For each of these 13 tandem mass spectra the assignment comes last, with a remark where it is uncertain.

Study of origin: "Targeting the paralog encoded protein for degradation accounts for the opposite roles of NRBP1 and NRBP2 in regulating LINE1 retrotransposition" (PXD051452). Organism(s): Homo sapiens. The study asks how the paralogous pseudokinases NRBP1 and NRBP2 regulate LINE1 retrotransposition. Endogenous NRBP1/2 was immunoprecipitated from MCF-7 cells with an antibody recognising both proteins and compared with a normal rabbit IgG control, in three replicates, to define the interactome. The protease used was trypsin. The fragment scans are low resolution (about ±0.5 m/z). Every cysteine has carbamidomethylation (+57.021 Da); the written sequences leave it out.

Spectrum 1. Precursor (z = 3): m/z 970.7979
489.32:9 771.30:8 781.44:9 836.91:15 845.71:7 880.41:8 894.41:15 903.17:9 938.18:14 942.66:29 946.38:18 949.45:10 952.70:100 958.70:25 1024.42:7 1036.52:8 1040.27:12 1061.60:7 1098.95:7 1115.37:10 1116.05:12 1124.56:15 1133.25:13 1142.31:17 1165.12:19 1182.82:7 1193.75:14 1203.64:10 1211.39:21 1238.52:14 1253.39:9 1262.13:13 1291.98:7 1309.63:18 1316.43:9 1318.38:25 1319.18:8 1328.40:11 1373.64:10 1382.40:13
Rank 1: none found
Observed mass: 2909.372 Da

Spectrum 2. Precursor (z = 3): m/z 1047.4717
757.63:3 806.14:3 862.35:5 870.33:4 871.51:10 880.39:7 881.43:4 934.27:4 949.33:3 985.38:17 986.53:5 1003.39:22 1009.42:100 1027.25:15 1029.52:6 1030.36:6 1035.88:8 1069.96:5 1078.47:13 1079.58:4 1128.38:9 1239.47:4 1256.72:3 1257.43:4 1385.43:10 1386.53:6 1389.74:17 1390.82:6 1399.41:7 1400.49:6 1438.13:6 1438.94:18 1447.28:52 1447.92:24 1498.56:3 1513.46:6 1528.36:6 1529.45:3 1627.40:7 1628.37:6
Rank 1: DSRPSQAAGDNQGDE[+14.0157]AKE[+14.0157]QTFSGGTSQDTK
Conf.: 0.15
Alternative assignments: DSRPSQAAGDNQGDE[+14.0157]AK[+14.0157]EQTFSGGTSQDTK (0.10); DSRPSQAAGDNQGDEAK[+14.0157]E[+14.0157]QTFSGGTSQDTK (0.05)
Observed mass: 3139.393 Da
Annotated peaks (first sequence): 880.39 [y9], 1027.25 [y10], 1128.38 [y11], 1078.47 [y20^2+], 870.33 [b9], 985.38 [b10], 1389.74 [b27^2+], 1447.28 [b28^2+], 1239.47 [y12-17], 1438.13 [b28-18^2+], 871.51 [y16^2+ or b17^2+], 1003.39 [y29-18^3+ or y29-17^3+], 1009.42 [y29^3+ or y10-18], 881.43 [y9 iso1], 986.53 [b10 iso1]

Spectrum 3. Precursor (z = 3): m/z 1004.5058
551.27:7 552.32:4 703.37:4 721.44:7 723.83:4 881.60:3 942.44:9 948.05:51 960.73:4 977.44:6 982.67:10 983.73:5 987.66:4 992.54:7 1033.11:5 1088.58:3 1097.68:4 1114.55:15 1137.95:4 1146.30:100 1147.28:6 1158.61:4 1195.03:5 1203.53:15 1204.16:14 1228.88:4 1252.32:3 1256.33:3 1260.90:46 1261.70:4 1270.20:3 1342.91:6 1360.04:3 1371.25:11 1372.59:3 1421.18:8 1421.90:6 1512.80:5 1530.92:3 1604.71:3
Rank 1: none found
Observed mass: 3010.496 Da

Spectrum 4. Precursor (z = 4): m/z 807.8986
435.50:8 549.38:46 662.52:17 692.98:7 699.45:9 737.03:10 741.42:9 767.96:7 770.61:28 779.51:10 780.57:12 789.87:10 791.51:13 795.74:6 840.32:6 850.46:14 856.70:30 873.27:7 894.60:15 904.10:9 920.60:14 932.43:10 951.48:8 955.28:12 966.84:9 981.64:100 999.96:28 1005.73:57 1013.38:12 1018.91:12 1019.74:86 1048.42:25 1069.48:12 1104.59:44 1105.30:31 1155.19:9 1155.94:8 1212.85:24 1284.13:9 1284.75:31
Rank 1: DVDEAYM[+15.9949]NKVELESRLEGLTD[+14.0157]EINFLR
Conf.: 0.55
Alternative assignments: DVDEAYM[+15.9949]NKVELESRLEGLTDE[+14.0157]INFLR (0.35)
Protein match: Keratin, type II cytoskeletal 8 (KRT8, P05787); Position in protein: 199-225; Observed mass: 3227.565 Da
Annotated peaks (first sequence): 435.50 [y3], 549.38 [y4], 662.52 [y5], 791.51 [y6], 920.60 [y7], 795.74 [y13^2+], 1005.73 [y25^3+], 840.32 [b7], 955.28 [b16^2+], 1019.74 [b17^2+], 1048.42 [b18^2+], 699.45 [b18^3+], 1104.59 [b19^2+], 737.03 [b19^3+], 1155.19 [b20^2+], 770.61 [b20^3+], 1284.13 [b22^2+], 856.70 [b22^3+], 932.43 [b24^3+], 767.96 [b13-18^2+]

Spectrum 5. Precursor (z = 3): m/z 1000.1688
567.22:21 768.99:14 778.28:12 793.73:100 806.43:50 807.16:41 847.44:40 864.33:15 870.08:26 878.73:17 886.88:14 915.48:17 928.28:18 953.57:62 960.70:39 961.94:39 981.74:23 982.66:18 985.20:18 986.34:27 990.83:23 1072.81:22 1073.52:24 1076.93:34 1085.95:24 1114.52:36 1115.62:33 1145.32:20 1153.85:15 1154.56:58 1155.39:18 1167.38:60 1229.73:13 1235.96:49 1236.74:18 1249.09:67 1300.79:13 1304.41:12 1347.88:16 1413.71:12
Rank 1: unknown
Observed mass: 2997.485 Da

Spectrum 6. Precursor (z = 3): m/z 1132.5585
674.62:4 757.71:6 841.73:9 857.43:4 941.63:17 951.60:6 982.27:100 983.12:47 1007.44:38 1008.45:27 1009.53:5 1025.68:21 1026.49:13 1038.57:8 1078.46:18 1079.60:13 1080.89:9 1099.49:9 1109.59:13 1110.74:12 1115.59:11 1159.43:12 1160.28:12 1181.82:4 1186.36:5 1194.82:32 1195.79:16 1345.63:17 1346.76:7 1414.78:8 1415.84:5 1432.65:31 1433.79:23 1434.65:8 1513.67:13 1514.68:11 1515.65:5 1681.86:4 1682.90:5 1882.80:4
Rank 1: VPGQGLENRGEPPTPPSPAPAPAVAPGGSSESSSGR picked at isotope +1
Conf.: 0.90
Monoisotopic mass: 3393.6549 Da; Matched intensity: 69%; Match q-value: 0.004; Protein match: Protein capicua homolog (CIC, Q96RK0); Position in protein: 2187-2222; Observed mass: 3394.654 Da (M+1 peak)
Annotated peaks: 1007.44 [y11], 1078.46 [y12], 1345.63 [y15], 1513.67 [y17], 1681.86 [y19], 841.73 [y19^2+], 982.27 [y22^2+], 1080.89 [y24^2+], 1099.49 [y35^3+], 951.60 [b9], 1432.65 [b14], 857.43 [b17^2+], 941.63 [b19^2+], 1025.68 [b21^2+], 1194.82 [b25^2+], 1414.78 [b14-18], 1109.59 [b23^2+ or a11], 1159.43 [b24^2+ or y13-18], 1079.60 [y12 iso1], 1346.76 [y15 iso1], 1415.84 [b14-18 iso1], 1433.79 [b14 iso1], 1514.68 [y17 iso1], 1682.90 [y19 iso1]

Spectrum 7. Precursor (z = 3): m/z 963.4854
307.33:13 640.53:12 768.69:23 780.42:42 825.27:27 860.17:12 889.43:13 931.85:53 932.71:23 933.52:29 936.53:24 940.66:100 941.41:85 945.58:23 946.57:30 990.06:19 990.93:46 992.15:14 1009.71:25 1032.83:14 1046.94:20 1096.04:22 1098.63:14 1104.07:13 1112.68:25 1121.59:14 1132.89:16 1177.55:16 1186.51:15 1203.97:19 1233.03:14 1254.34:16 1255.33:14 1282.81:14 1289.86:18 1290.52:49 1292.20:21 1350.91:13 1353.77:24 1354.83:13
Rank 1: YM[+15.9949]ATSQVLVPSKDVLQGTEE[+14.0157]YLVCK
Conf.: 0.60
Alternative assignments: YM[+15.9949]ATSQVLVPSKDVLQGTE[+14.0157]EYLVCK (0.30)
Observed mass: 2887.434 Da
Annotated peaks (first sequence): 307.33 [y2], 1112.68 [y9], 1353.77 [y11], 940.66 [y16^2+], 990.06 [y17^2+], 1046.94 [y18^2+], 1203.97 [y21^2+], 1254.34 [y22^2+], 1289.86 [y23^2+], 1009.71 [b9], 768.69 [b14^2+], 889.43 [b16^2+], 1032.83 [b19^2+], 1104.07 [b20^2+], 936.53 [y7-18], 931.85 [y16-18^2+], 780.42 [b7-17], 1282.81 [b23-18^2+], 825.27 [b15^2+ or y6], 1354.83 [y11 iso1]

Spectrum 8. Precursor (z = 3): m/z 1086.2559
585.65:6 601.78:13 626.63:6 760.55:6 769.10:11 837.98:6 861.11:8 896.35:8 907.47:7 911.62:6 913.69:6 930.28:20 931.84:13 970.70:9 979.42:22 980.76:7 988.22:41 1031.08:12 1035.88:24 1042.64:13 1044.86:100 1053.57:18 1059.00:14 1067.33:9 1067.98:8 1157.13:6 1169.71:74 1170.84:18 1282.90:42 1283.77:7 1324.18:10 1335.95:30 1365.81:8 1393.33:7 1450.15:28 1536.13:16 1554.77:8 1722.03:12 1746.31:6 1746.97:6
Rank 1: no confident match
Observed mass: 3255.746 Da

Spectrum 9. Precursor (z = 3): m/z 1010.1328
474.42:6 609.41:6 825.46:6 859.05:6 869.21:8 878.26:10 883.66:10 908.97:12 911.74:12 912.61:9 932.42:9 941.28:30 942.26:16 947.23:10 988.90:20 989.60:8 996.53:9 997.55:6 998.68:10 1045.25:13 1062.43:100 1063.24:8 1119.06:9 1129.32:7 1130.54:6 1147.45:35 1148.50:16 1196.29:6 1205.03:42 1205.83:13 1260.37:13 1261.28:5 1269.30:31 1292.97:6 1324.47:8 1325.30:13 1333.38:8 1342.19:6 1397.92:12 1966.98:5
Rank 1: YAEQENGINQ[+0.9840]GSAQM[+15.9949]LSENGELKFPEK
Conf.: 0.35
Alternative assignments: YAEQENGIN[+0.9840]QGSAQM[+15.9949]LSENGELKFPEK (0.25); YAEQENGINQGSAQM[+15.9949]LSEN[+0.9840]GELKFPEK (0.15); YAEQENGINQGSAQ[+0.9840]M[+15.9949]LSENGELKFPEK (0.05)
Observed mass: 3027.377 Da
Annotated peaks (first sequence): 947.23 [y8], 474.42 [y8^2+], 869.21 [y15^2+], 941.28 [y17^2+], 1062.43 [y19^2+], 1119.06 [y20^2+], 1147.45 [y21^2+], 1205.03 [y22^2+], 1269.30 [y23^2+], 1333.38 [y24^2+], 1397.92 [y25^2+], 996.53 [y18-18^2+]

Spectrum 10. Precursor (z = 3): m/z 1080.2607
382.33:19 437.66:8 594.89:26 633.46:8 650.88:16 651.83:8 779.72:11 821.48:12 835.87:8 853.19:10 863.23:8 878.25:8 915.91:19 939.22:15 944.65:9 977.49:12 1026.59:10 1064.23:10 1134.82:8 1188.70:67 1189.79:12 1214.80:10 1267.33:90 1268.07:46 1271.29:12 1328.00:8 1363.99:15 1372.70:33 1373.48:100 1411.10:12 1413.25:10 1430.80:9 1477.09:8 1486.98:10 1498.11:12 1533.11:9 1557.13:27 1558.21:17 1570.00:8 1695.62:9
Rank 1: [+26.0157]-LELLPDPLLRPSPLLATGQPAGSEDLTKDR
Conf.: 0.35
Observed mass: 3237.760 Da
Annotated peaks: 1188.70 [y11], 594.89 [y11^2+], 1372.70 [y26^2+], 915.91 [y26^3+], 382.33 [b3], 1026.59 [b19^2+], 1411.10 [b27^2+], 1533.11 [b29^2+], 1363.99 [y26-18^2+], 1477.09 [y28-18^2+], 633.46 [b11-18^2+], 1189.79 [y11 iso1]

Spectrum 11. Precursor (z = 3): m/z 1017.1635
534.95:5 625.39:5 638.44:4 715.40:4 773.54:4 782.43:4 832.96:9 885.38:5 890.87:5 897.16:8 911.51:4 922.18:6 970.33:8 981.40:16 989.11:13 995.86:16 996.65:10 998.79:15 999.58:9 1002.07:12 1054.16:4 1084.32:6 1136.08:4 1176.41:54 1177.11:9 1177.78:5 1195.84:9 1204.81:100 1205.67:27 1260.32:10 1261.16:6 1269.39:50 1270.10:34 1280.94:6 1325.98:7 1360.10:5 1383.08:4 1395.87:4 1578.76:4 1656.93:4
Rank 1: GDINIEGPSM[+15.9949]NIEGPDLNVEGPEGGLKGPK
Conf.: 0.30
Observed mass: 3048.469 Da
Annotated peaks: 534.95 [y11^2+], 897.16 [y18^2+], 1176.41 [y23^2+], 1204.81 [y24^2+], 1269.39 [y25^2+], 1325.98 [y26^2+], 922.18 [y27^3+], 638.44 [y7-18], 1195.84 [y24-18^2+], 1260.32 [y25-18^2+], 625.39 [b6-17]

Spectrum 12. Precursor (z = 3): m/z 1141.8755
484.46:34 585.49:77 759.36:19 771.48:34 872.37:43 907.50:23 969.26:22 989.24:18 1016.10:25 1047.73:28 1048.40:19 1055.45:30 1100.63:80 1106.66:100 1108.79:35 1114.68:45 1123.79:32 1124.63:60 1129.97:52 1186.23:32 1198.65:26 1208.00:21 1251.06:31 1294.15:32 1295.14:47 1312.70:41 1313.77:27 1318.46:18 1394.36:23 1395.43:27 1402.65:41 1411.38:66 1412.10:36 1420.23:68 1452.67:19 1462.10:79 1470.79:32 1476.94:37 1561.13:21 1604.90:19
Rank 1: GKNQAFIEM[+31.9898]NTEEAANTMVNYYTSVTPVLR
Conf.: 0.25
Alternative assignments: GKNQAFIEMNTEEAANTM[+31.9898]VNYYTSVTPVLR (0.05)
Observed mass: 3422.605 Da
Annotated peaks (first sequence): 484.46 [y4], 585.49 [y5], 771.48 [y7], 872.37 [y8], 1198.65 [y10], 1312.70 [y11], 1129.97 [y20^2+], 759.36 [b7], 1395.43 [b12], 1420.23 [b25^2+], 1470.79 [b26^2+], 1047.73 [b19-18^2+], 1186.23 [b21-18^2+], 1318.46 [b23-18^2+ or b23-17^2+], 1313.77 [y11 iso1]

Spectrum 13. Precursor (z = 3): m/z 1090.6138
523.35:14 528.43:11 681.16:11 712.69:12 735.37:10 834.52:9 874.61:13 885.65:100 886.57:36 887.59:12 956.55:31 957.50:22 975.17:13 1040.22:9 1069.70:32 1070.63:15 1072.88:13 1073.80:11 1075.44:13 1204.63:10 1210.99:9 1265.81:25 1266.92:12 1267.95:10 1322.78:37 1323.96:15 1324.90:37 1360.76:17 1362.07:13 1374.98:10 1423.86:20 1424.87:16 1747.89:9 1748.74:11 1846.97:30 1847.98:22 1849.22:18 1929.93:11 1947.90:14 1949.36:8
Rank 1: [+26.0157]-SGGPVVVLVQLEREEEVTGPVIAPLFPQKR
Conf.: 0.85
Monoisotopic mass: 3268.8183 Da; Precursor mass error: +0.4 ppm; Matched intensity: 83%; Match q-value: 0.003; Protein match: U5 small nuclear ribonucleoprotein 200 kDa helicase (SNRNP200, O75643); Position in protein: 2031-2060; Observed mass: 3268.820 Da
Annotated peaks: 528.43 [y4], 885.65 [y7], 956.55 [y8], 1069.70 [y9], 1265.81 [y11], 1322.78 [y12], 1423.86 [y13], 712.69 [y13^2+], 1324.90 [y23^2+], 523.35 [b6], 735.37 [b8], 834.52 [b9], 1075.44 [b11], 1204.63 [b12], 1360.76 [b13], 681.16 [b13^2+], 1747.89 [b16], 874.61 [b16^2+], 1846.97 [b17], 1947.90 [b18], 1929.93 [b18-18], 886.57 [y7 iso1], 957.50 [y8 iso1], 1070.63 [y9 iso1], 1266.92 [y11 iso1], 1323.96 [y12 iso1], 1424.87 [y13 iso1], 1748.74 [b16 iso1], 1847.98 [b17 iso1]